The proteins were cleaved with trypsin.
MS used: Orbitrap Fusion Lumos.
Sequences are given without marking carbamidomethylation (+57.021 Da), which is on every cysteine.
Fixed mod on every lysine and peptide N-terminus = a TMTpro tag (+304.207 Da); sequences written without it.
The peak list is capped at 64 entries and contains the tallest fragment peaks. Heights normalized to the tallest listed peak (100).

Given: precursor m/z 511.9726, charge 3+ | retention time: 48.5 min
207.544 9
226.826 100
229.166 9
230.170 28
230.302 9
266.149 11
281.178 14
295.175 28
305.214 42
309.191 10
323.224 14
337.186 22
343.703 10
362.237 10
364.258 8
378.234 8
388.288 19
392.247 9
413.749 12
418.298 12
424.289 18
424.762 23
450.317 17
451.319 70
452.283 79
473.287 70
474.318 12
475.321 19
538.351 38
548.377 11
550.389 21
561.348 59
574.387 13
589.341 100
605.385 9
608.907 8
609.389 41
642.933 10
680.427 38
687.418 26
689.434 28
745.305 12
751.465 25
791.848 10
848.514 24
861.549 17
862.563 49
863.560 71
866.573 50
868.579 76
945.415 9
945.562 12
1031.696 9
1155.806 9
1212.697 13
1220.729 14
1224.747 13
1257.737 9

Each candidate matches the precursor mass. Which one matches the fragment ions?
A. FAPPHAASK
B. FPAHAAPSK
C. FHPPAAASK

C: FHPPAAASK. Number of matched b and y ions: 5 for A, 3 for B and 13 for C.

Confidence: almost certain
Ions assigned: y(1) +K 451.32 | y(2) +S 538.35 | y(3) +A 609.39 | y(4) +A 680.43 | y(5) +A 751.47 | y(6) +P 848.51 | y(6)++ 424.76 | y(7) +P 945.56 | y(7)++ 473.29 | b(1) +F 452.28 | b(2) +H 589.34 | b(2)++ 295.18 | b(3)++ +P 343.70 | a(1) 424.29 | a(2) 561.35 | internal PPA 266.15 | internal PPAA 337.19 | cleaved tag 305.21